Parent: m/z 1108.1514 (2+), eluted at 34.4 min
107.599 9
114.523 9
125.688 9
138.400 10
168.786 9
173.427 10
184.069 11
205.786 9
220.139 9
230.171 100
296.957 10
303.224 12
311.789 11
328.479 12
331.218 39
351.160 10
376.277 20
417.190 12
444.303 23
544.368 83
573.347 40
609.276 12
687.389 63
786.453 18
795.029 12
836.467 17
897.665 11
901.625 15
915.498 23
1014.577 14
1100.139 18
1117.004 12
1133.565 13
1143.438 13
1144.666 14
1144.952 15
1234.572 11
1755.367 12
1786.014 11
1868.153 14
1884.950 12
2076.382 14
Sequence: [TMT6plex]-TLENVEVNGEK[TMT6plex]PAK[TMT6plex]
Conf.: high, 99%
Mods: a TMT 6/10/11-plex tag on the N-terminus, a TMT 6/10/11-plex tag on K11 and a TMT 6/10/11-plex tag on K14
Molecular formula: C89[13C]12H170N21[15N]3O30
Monoisotopic mass: 2214.2828 Da
Mass error: +2.4 ppm
Bond coverage: 10 of 13
Protein: Peptidyl-prolyl cis-trans isomerase D (Ppid, Q9CR16)
Location: 161-174
Taxon: Mus musculus
Observed mass: 2214.288 Da
Order not fixed by the main ion series: N8-E10, P12-A13
Peaks accounted for: 230.171 [tag ion]; 303.224 [a1]; 331.218 [b1]; 376.277 [y1]; 444.303 [b2]; 544.368 [y3]; 573.347 [b3]; 687.389 [b4]; 786.453 [b5]; 836.467 [b11^2]; 901.625 [y4]; 915.498 [b6]; 1014.577 [b7]

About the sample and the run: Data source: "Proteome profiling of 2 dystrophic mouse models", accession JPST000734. In terms of species, the sample is from Mus musculus. Experimental condition: strain: C57BL/6 background; material: tibialis anterior muscle; health: mixed: healthy and Duchenne muscular dystrophy models; time: 16 weeks of age; multiplexed genotypes: wild type, mdx, mdx52 (3 mice each); fraction: IEF fraction 70. Proteins were digested with trypsin. MS/MS on Q Exactive, fragmentation by HCD.